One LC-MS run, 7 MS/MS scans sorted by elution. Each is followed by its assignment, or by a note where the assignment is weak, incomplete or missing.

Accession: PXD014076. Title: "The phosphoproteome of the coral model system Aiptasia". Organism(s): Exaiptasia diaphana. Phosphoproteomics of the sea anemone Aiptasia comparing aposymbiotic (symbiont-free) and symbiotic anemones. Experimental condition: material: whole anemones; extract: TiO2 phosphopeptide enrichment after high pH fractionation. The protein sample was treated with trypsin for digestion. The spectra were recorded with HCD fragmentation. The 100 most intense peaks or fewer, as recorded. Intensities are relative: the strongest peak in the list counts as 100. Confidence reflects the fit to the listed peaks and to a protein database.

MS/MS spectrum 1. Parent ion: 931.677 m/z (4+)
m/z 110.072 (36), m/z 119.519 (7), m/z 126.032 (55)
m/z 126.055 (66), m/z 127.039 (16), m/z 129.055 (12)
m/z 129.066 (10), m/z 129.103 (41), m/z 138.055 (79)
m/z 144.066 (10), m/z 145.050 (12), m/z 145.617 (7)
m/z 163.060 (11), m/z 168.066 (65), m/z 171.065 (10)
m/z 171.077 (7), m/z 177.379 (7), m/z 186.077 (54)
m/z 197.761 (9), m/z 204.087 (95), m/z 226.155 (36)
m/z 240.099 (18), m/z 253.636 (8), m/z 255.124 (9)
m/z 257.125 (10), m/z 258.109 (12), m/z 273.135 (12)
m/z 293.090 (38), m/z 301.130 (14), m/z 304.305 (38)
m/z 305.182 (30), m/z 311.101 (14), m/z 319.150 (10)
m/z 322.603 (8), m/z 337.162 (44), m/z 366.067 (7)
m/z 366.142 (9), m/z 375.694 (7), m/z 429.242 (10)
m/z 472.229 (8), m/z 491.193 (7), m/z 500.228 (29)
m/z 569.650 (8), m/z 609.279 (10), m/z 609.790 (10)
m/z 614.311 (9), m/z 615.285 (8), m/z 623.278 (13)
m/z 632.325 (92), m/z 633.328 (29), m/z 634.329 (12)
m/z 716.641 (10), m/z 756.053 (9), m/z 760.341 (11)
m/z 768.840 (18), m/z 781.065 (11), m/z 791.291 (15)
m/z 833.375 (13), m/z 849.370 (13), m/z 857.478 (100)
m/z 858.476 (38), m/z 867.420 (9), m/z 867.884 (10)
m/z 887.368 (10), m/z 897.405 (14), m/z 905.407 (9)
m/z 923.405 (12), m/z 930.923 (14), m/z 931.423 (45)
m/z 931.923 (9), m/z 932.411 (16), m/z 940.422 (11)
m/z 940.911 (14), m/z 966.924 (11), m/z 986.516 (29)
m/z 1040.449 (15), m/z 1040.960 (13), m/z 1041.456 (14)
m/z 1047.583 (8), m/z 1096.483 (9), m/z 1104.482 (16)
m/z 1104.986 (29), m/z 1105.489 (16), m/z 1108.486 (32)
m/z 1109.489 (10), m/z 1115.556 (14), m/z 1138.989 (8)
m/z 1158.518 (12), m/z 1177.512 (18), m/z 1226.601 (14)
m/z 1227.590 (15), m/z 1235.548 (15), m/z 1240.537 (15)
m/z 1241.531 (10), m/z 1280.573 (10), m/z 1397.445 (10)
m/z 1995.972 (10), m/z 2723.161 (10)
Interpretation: AQHYHQQSQHYQQQSAEQSGQQEEPKPTEGTK selected as M+1
Confidence: 80%
Labelled peaks: 857.478 is y8, 632.325 is y6, 931.423 is parent++++, 337.162 is b3, 129.103 is y1-H2O, 858.476 is y8 isotope, 110.072 is imm(H), 1108.486 is b9, 305.182 is y3, 1104.986 is b18++ isotope, 986.516 is y9, 633.328 is y6 isotope, 500.228 is b4, 768.840 is b12++, 1104.482 is b18++, 1105.489 is b18++ 2nd isotope, 1040.449 is b17++, 1240.537 is b21++, 1226.601 is y11-NH3, 1041.456 is b17++ 2nd isotope, 1115.556 is y10, 1040.960 is b17++ isotope, 623.278 is b10++, 634.329 is y6 2nd isotope, 940.422 is b15++, 966.924 is b16-H2O++, 1109.489 is b9 isotope, 429.242 is y8++, 319.150 is b5++, 614.311 is y6-H2O, 1138.989 is b19-H2O++, 615.285 is y17+++, 472.229 is a4

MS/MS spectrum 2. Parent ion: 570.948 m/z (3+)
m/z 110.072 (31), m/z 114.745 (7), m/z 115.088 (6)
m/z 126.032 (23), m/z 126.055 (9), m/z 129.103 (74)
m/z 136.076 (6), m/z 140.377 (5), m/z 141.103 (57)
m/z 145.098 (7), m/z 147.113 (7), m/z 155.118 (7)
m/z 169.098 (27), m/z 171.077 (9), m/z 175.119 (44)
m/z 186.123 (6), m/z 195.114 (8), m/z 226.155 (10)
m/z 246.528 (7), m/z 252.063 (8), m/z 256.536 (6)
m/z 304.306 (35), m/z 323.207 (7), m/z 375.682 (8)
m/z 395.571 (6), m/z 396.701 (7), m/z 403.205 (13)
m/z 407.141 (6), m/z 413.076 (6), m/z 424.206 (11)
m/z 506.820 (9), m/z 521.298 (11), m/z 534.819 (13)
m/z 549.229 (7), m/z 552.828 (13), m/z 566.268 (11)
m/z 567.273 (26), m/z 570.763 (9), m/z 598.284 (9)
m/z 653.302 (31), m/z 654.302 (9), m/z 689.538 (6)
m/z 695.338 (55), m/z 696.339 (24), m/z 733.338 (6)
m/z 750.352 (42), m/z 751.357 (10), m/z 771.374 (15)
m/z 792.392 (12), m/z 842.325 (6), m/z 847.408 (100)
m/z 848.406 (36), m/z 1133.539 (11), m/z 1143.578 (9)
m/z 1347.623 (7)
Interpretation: APPPKQEDPPSYGGNR selected as M+1
Confidence: 99%
Mods: none
Bond coverage: 8 of 15
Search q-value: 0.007
Residues the ladder does not order: A1-P2, K5-D8, G13-N15
Labelled peaks: 847.408 is y8, 141.103 is a2, 695.338 is int PPKQED, 175.119 is y1, 750.352 is y7, 848.406 is y8 isotope, 653.302 is y6, 169.098 is b2, 567.273 is y5 isotope, 696.339 is int PPKQED isotope, 771.374 is y14++, 403.205 is y4, 566.268 is y5, 424.206 is y8++, 751.357 is y7 isotope, 226.155 is int PK, 598.284 is int PKQED, 654.302 is y6 isotope, 195.114 is int PP, 375.682 is y7++, 1347.623 is y12, 323.207 is int PPK, 733.338 is y7-NH3, 136.076 is imm(Y)

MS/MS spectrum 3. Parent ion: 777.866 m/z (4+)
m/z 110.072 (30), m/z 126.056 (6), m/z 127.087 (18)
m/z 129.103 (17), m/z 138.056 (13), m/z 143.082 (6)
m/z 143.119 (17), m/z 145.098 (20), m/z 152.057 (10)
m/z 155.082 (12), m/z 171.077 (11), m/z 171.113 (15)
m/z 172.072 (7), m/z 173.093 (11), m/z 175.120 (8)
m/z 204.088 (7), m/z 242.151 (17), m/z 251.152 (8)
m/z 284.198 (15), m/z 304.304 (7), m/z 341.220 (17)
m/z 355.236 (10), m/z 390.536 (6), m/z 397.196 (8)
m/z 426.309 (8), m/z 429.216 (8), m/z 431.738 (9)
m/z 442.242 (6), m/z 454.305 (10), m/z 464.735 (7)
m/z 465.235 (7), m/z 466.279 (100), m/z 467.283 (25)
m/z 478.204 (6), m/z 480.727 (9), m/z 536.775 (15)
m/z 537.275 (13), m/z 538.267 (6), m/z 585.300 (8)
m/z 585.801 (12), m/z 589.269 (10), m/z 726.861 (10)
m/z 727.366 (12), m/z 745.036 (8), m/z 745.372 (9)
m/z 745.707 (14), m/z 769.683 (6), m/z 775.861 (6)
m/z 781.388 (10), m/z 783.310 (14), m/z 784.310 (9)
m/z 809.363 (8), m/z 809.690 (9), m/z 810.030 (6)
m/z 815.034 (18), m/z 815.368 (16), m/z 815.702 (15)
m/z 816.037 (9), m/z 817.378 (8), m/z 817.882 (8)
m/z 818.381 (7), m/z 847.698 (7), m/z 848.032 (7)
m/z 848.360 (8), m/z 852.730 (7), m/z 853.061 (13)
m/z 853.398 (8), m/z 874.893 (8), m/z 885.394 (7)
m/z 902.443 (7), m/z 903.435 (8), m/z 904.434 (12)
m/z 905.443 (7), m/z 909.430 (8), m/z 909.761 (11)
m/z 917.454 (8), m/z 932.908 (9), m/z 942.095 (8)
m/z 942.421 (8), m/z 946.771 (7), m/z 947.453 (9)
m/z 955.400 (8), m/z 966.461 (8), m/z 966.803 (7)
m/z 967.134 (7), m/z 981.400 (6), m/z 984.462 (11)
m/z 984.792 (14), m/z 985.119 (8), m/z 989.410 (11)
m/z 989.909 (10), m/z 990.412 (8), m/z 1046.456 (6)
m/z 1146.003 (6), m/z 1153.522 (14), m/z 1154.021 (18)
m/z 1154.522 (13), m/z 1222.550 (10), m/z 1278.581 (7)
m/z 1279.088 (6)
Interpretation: LGIAVIHGEQKDDNFEEHDGRNS[Phospho]PPPR selected as M+1
Confidence: 99%
Mods: phosphorylation on S23
Bond coverage: 9 of 26
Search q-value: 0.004
Residues the ladder does not order: L1-G2, H7-K11, D12-D19, G20-S23
Labelled peaks: 466.279 is y4, 110.072 is imm(H), 467.283 is y4 isotope, 1154.021 is y20-H3PO4++ isotope, 143.119 is a2, 242.151 is int GIA, 341.220 is int GIAV, 171.113 is b2, 284.198 is b3, 1153.522 is y20-H3PO4++, 1154.522 is y20-H3PO4++ 2nd isotope, 355.236 is b4, 454.305 is b5, 480.727 is y8++, 431.738 is y8-H3PO4++, 848.360 is y21+++ 2nd isotope, 817.378 is y14-H3PO4++, 175.120 is y1, 874.893 is y15-H3PO4++, 817.882 is y14-H3PO4++ isotope, 426.309 is a5, 942.421 is y24+++ isotope, 942.095 is y24+++, 1278.581 is y22-H3PO4++, 847.698 is y21+++, 885.394 is y22+++, 848.032 is y21+++ isotope, 818.381 is y14-H3PO4++ 2nd isotope, 1279.088 is y22-H3PO4++ isotope, 981.400 is y16++

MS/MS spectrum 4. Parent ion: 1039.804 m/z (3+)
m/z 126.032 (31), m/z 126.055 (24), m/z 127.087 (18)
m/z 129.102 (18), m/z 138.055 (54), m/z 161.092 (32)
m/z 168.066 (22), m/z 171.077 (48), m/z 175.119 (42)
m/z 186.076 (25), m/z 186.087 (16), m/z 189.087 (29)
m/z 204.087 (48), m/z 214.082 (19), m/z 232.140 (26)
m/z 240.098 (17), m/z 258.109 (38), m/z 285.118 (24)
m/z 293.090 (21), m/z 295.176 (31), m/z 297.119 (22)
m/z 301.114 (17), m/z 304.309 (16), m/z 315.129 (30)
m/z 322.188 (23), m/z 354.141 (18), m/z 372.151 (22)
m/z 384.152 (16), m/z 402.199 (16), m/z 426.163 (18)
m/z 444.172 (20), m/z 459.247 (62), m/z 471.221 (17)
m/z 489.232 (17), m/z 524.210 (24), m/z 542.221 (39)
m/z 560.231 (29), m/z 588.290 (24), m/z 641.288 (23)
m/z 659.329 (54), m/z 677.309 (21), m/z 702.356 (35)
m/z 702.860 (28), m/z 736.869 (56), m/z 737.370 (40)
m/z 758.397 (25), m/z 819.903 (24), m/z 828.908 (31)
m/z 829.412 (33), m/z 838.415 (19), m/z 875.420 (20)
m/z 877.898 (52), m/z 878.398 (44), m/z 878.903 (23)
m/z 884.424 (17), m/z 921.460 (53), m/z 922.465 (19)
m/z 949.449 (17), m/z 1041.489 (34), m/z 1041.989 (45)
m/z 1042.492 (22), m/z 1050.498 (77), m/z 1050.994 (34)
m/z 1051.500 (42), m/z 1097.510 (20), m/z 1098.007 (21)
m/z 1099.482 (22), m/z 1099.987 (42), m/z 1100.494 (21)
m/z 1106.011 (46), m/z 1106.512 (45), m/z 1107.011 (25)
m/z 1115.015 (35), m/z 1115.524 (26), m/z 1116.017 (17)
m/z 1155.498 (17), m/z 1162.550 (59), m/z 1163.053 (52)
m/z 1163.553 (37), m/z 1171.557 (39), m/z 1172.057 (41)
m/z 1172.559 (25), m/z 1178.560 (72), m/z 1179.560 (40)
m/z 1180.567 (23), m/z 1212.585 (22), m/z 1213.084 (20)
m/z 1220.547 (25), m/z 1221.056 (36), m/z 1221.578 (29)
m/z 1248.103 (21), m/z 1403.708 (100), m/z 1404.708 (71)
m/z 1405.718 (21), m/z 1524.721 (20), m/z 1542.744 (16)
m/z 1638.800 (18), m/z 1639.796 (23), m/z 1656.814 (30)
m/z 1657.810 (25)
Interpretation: TSSSGSAVIEGQEEPSS[Phospho]PKQEYVAEHFR selected as M+1
Confidence: 95%
Mods: phosphorylation on S17
Bond coverage: 14 of 27
Residues the ladder does not order: T1-S2, S3-V8, I9-E10, G11-E14, P15-S17, P18-K19
Labelled peaks: 1403.708 is y11, 1050.498 is y8, 1178.560 is y9, 1404.708 is y11 isotope, 459.247 is y3, 736.869 is y12-H3PO4++, 659.329 is y5, 921.460 is y7, 877.898 is y14++, 171.077 is b2-H2O, 878.398 is y14++ isotope, 1051.500 is y8 isotope, 175.119 is y1, 1099.987 is y18++ isotope, 1172.057 is y20-H3PO4++ isotope, 1179.560 is y9 isotope, 737.370 is y12-H3PO4++ isotope, 1171.557 is y20-H3PO4++, 258.109 is b3-H2O, 1221.056 is y20++ isotope, 702.356 is y11++, 1115.015 is y19-H3PO4++, 829.412 is y14-H3PO4++ isotope, 161.092 is a2, 828.908 is y14-H3PO4++, 1656.814 is y14-H3PO4, 315.129 is int EGQ, 560.231 is b7-H2O, 189.087 is b2, 702.860 is y11++ isotope, 1115.524 is y19-H3PO4++ isotope, 758.397 is y6, 1220.547 is y20++, 1172.559 is y20-H3PO4++ 2nd isotope, 1657.810 is y14-H3PO4 isotope, 588.290 is y4, 1180.567 is y9 2nd isotope, 322.188 is y2, 878.903 is y14++ 2nd isotope, 1099.482 is y18++, 297.119 is int EGQ-H2O, 1405.718 is y11 2nd isotope, 1100.494 is y18++ 2nd isotope, 677.309 is b8, 444.172 is int EGQE, 922.465 is y7 isotope, 1116.017 is y19-H3PO4++ 2nd isotope, 186.087 is int GQ

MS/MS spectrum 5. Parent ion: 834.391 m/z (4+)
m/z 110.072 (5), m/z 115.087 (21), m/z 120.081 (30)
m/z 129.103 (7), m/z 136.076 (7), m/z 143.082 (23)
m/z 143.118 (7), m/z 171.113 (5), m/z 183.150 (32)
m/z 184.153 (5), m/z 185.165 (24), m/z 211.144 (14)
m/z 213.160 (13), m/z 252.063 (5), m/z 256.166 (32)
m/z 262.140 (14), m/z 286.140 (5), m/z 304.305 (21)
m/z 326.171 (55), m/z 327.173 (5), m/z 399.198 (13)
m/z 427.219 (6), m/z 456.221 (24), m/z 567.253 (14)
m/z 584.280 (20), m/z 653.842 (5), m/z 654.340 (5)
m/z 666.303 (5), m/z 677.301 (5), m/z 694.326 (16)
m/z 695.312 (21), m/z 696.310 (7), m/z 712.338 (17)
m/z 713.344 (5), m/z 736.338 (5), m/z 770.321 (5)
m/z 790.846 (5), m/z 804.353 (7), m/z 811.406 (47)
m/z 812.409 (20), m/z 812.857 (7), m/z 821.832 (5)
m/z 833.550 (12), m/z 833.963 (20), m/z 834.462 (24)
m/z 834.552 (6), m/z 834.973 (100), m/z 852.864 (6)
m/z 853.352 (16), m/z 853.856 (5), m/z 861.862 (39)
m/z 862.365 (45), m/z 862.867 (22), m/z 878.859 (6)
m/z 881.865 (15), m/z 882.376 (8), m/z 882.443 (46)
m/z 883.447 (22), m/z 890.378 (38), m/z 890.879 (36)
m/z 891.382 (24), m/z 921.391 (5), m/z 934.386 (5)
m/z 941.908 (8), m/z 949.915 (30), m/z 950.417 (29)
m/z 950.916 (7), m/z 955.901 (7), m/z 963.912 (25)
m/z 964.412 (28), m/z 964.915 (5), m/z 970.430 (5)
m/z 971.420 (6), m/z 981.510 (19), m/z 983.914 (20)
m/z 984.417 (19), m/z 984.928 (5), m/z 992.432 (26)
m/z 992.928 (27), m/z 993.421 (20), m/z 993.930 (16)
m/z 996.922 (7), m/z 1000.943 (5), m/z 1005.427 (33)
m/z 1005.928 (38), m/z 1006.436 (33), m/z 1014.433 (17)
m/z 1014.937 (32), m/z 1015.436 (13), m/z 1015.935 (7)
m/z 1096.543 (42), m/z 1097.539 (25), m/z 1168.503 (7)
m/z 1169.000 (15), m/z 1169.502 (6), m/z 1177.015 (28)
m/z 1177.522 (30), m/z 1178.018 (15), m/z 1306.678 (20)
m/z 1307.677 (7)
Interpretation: VLLNNDGN[Deamidated]QQVT[Phospho]TEDGFTPIDVAVQQGHDK selected as M+1
Confidence: 25%
Other contenders: VLLNN[Deamidated]DGNQQVT[Phospho]TEDGFTPIDVAVQQGHDK selected as M+1 20%; VLLN[Deamidated]NDGNQQVT[Phospho]TEDGFTPIDVAVQQGHDK selected as M+1 20%; VLLNNDGNQ[Deamidated]QVT[Phospho]TEDGFTPIDVAVQQGHDK selected as M+1 5%
Labelled peaks under the best match: 326.171 is int PID, 811.406 is y7, 882.443 is y8, 1096.543 is y10, 120.081 is imm(F), 1097.539 is y10 isotope, 185.165 is a2, 456.221 is y4, 883.447 is y8 isotope, 695.312 is y6-NH3, 1306.678 is y12, 812.409 is y7 isotope, 584.280 is y5, 981.510 is y9, 712.338 is y6, 694.326 is y6-H2O, 262.140 is y2, 567.253 is y5-NH3, 399.198 is y3, 213.160 is b2, 696.310 is y6-NH3 isotope, 129.103 is y1-H2O, 1307.677 is y12 isotope, 427.219 is int TPID, 110.072 is imm(H), 713.344 is y6 isotope, 327.173 is int PID isotope, 654.340 is y12++ isotope, 653.842 is y12++, 286.140 is int DVA

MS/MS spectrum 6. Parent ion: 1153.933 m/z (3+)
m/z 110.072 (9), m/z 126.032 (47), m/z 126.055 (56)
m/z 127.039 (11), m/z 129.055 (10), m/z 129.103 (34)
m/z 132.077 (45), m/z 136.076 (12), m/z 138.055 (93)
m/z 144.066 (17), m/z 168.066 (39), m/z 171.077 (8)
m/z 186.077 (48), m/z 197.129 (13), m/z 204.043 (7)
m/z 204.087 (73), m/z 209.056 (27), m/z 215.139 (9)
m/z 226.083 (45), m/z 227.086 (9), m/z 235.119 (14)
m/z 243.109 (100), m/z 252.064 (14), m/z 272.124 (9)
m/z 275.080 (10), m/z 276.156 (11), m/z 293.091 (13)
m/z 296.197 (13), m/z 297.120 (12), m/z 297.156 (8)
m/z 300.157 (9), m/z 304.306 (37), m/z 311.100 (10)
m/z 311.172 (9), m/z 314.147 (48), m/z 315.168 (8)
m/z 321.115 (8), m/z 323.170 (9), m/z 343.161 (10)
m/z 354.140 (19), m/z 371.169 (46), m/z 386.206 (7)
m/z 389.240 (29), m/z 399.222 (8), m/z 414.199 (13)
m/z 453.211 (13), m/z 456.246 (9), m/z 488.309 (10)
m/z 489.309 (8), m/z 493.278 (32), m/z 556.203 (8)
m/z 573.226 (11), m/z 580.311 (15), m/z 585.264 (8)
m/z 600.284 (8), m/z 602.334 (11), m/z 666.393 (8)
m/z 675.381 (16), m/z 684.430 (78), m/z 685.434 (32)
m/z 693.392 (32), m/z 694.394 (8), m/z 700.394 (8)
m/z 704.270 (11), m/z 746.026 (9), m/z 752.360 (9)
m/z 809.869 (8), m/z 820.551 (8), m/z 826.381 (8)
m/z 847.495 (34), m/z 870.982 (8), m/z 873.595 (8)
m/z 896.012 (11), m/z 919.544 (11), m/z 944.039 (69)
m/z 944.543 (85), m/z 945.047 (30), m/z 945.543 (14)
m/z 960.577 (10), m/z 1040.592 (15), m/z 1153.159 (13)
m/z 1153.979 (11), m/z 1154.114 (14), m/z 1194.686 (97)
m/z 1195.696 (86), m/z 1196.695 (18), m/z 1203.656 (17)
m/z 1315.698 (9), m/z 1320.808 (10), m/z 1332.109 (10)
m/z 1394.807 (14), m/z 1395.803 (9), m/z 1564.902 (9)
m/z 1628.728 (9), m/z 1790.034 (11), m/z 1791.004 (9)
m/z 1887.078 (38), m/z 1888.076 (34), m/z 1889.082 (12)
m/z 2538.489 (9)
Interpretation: NQAGVDALVMTNDNQPPQGLSIPHLYPVVLEK selected as M+2
Confidence: 75%
Other contenders: NQAGVDALVMTNDN[Deamidated]QPPQGLSIPHLYPVVLEK selected as M+1 5%; NQAGVDALVMTN[Deamidated]DNQPPQGLSIPHLYPVVLEK selected as M+1 5%
Labelled peaks under the best match: 243.109 is b2, 1194.686 is y10, 1195.696 is y10 isotope, 944.543 is y17++ isotope, 684.430 is y6, 944.039 is y17++, 314.147 is b3, 371.169 is b4, 226.083 is b2-NH3, 1887.078 is y17, 1888.076 is y17 isotope, 847.495 is y7, 129.103 is y1-H2O, 685.434 is y6 isotope, 493.278 is int PPQGL, 945.047 is y17++ 2nd isotope, 389.240 is y3, 354.140 is b4-NH3, 1196.695 is y10 2nd isotope, 580.311 is int PPQGLS, 945.543 is y17++ 3rd isotope, 235.119 is int PH, 1394.807 is y12, 197.129 is int PV, 296.197 is int PVV, 453.211 is b5-NH3, 136.076 is imm(Y), 297.120 is b3-NH3, 1889.082 is y17 2nd isotope, 276.156 is y2, 1790.034 is y16, 960.577 is y8, 488.309 is y4, 343.161 is int AGVD, 300.157 is int DAL, 1564.902 is y14, 752.360 is b8-NH3, 323.170 is int QPP, 227.086 is b2-NH3 isotope, 1395.803 is y12 isotope, 110.072 is imm(H), 272.124 is int GVD, 585.264 is b6, 399.222 is int VDAL, 386.206 is int QGLS

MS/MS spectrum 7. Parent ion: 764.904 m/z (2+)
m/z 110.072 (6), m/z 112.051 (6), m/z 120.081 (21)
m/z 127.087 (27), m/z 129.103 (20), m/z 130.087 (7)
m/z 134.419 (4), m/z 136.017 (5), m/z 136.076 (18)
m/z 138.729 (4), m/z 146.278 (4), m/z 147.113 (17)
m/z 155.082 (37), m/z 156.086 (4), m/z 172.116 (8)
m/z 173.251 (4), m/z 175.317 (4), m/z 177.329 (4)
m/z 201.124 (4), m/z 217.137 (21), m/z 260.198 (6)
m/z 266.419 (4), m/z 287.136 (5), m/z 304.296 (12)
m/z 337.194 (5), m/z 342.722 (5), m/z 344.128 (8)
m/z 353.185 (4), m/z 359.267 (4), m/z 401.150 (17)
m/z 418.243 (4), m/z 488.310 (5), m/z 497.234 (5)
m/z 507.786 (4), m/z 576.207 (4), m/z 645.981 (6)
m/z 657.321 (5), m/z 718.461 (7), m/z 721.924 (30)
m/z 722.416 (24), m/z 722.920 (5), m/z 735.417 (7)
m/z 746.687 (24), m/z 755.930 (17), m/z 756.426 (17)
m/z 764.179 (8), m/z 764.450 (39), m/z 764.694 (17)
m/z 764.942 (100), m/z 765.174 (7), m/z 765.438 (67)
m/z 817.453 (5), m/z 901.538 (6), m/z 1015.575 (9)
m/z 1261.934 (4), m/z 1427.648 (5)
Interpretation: GPMDINTALQEVLK
Confidence: 99%
Mods: none
Bond coverage: 8 of 13
Residues the ladder does not order: G1-P2, M3-D4, T7-Q10
Labelled peaks: 155.082 is b2, 127.087 is a2, 129.103 is y1-H2O, 401.150 is b4, 147.113 is y1, 1015.575 is y9, 344.128 is int PMD, 130.087 is y1-NH3, 901.538 is y8, 260.198 is y2, 488.310 is y4, 287.136 is int NTA, 359.267 is y3, 156.086 is b2 isotope